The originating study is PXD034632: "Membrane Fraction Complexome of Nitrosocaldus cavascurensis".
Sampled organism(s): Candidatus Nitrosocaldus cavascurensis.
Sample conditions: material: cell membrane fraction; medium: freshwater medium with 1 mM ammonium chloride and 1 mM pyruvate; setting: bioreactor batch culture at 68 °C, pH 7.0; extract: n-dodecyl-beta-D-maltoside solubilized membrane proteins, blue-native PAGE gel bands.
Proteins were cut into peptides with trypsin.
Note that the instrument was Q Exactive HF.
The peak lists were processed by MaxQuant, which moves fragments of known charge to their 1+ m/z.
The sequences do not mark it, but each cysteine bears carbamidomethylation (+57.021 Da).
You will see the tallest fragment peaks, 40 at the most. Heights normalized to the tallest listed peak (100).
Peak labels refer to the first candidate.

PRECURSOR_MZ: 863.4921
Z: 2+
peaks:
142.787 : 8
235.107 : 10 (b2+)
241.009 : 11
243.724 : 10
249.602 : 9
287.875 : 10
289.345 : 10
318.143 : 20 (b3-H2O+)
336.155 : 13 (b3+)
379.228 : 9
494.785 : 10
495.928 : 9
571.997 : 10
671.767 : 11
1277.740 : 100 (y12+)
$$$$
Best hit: AYTIPPALDNPSILLK (60%)
Neutral mass: 1724.970 Da